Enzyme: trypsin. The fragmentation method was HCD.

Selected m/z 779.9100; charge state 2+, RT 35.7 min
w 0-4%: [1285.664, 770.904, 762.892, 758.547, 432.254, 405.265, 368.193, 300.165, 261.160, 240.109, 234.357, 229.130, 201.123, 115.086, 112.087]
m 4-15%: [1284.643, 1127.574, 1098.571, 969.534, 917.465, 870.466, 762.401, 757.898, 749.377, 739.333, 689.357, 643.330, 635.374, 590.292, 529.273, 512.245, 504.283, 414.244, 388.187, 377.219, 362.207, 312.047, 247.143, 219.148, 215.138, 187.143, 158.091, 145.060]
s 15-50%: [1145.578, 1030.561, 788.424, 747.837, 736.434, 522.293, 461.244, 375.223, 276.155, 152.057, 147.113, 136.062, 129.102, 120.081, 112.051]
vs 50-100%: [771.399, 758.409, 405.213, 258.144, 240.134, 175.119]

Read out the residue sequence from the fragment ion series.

With m/z 779.9100 and charge 2+, the precursor has a neutral mass of 1557.805 Da.

y-ion series, C-terminus onward, starting at 19.018 (water plus a proton):
y1 175.119: +156.101 = R
y(n) 461.244: +286.125 = a gap of unknown composition
y(n) 590.292: +129.048 = E
y(n) 689.357: +99.065 = V
y(n) 788.424: +99.067 = V
y(n) 917.465: +129.041 = E
y(n) 1030.561: +113.096 = L/I
y(n) 1145.578: +115.017 = D
What is left from the last y ion to MH+: 413.23 = a gap of unknown composition

The b series is read from the N-terminus and starts from a proton (1.007):
b(n) 145.060: +144.053 = possibly G + S
b(n) 258.144: +113.084 = L/I
b(n) 414.244: +156.100 = R
b(n) 529.273: +115.029 = D
b(n) 771.399: +242.126 = possibly E + L/I, or K + N
b(n) 870.466: +99.067 = V
b(n) 969.534: +99.068 = V
b(n) 1098.571: +129.037 = E

Partial sequence: [144.053]LRDLEVVE[286.125]R. Read L as L or I.

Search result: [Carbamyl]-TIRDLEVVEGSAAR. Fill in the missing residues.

144.053 Da is [Carbamyl]-T, whose residues add up to 144.053.
286.125 Da is GSAA, whose residues add up to 286.128.
Total: 1557.811 Da calculated, 1557.805 Da from the precursor.

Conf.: 99%
Identified fragments: [(771.399, "b6"), (240.134, "b2-H2O"), (258.144, "b2"), (175.119, "y1"), (461.244, "y5"), (788.424, "y8"), (1145.578, "y11"), (1030.561, "y10"), (689.357, "y7"), (917.465, "y9"), (870.466, "b7"), (158.091, "y1-NH3"), (969.534, "b8"), (529.273, "b4"), (1284.643, "y12-NH3"), (1098.571, "b9"), (590.292, "y6"), (512.245, "b4-NH3"), (145.060, "b1"), (1127.574, "y11-H2O"), (414.244, "b3"), (300.165, "y3-NH3"), (112.087, "imm(R-NH3)"), (770.904, "prec-H2O 2+"), (229.130, "y2-NH3")]